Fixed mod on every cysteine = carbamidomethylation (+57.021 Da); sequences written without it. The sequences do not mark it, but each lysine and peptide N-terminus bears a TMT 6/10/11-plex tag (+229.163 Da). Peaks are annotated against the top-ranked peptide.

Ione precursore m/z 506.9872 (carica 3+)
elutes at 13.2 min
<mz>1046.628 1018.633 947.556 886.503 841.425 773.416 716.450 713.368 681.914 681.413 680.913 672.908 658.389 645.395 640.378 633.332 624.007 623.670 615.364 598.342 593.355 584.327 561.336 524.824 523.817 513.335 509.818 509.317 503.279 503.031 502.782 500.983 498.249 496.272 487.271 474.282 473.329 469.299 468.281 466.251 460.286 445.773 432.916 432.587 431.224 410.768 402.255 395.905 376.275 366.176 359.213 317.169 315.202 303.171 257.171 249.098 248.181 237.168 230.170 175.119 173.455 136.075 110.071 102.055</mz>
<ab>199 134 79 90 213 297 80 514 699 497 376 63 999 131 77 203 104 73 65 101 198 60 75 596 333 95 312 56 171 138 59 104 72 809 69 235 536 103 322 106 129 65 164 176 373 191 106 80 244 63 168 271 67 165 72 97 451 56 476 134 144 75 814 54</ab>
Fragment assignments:
376.275 y1
473.329 y2
237.168 y2++
716.450 y5
402.255 b3++
445.773 b4++
947.556 b5
474.282 b5++
1046.628 b6
523.817 b6++
1018.633 a6
500.983 p-H2O+++
102.055 imm E
230.170 tag ion
Call: KSESGVPK
Estimated probability: 90%
Bond coverage: 5 of 7; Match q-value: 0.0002; From protein: Testis-expressed basic protein 1 (TSBP1, Q5SRN2); Species: Homo sapiens; Precursor neutral mass: 1517.940 Da; Order taken from the database: K1-E3

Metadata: Species of origin: Homo sapiens. Experimental condition: material: sperm from semen; clinical group: normal. Digestion enzyme: trypsin. Spectra were recorded on Orbitrap Fusion using HCD fragmentation.